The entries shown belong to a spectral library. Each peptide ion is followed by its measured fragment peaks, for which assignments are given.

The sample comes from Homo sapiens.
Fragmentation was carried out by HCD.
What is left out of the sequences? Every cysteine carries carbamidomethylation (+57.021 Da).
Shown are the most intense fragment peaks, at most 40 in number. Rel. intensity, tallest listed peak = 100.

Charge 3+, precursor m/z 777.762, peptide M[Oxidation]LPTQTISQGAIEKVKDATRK
129.10	5	y(1)-H2O
169.13	12	?
171.11	5	PT-CO internal
199.11	5	PT internal
233.13	84	a(2)
261.13	18	b(2)
309.16	6	PTQ-H2O internal
327.17	7	PTQ internal
410.20	5	?
428.21	4	PTQT internal
475.30	7	y(4)
523.29	3	b(5)-CH4SO
590.32	5	y(5)
648.36	5	?
658.39	4	y(12)^2
685.05	6	?
685.38	9	?
691.05	44	y(19)^3
718.42	6	y(6)
729.08	4	?
756.43	8	precursor-CH4SO^3
765.93	24	y(14)^2
817.49	5	y(7)
822.48	13	y(15)^2
873.00	24	y(16)^2
928.51	9	y(17)-NH3^2
937.03	20	y(17)^2
945.58	4	y(8)
972.03	6	?
979.04	3	y(18)-NH3^2
987.55	18	y(18)^2
992.54	4	?
1027.08	10	y(19)-H2O^2
1027.57	16	y(19)-NH3^2
1036.08	100	y(19)^2
1074.62	5	y(9)
1097.62	4	?
1187.71	3	y(10)
1315.76	5	y(12)
1530.86	10	y(14)
Confidence: near certain, 99%

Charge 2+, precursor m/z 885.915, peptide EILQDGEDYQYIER
175.12	20	y(1)
197.13	12	?
215.14	72	a(2)
225.12	14	b(2)-H2O
242.15	32	LQ internal
243.13	67	b(2)
244.09	15	QD internal
302.10	6	DGE internal
304.16	35	y(2)
338.21	19	b(3)-H2O
340.15	5	?
355.23	5	ILQ internal
356.22	14	b(3)
357.17	21	LQD internal
417.24	33	y(3)
466.27	4	b(4)-H2O
578.29	7	?
580.31	32	y(4)
581.31	13	?
648.30	4	?
699.30	13	y(11)-H2O^2
699.80	22	y(11)-NH3^2
708.37	24	y(5)
747.33	5	?
764.85	8	y(12)^2
804.17	4	?
871.43	43	y(6)
872.43	18	?
986.46	53	y(7)
1049.49	5	?
1115.51	12	y(8)
1155.53	6	?
1172.52	77	y(9)
1287.54	100	y(10)
1346.24	4	?
1398.58	30	y(11)-NH3
1415.61	28	y(11)
1528.69	16	y(12)
1763.54	5	?
1787.13	4	?
Confidence: near certain, 99%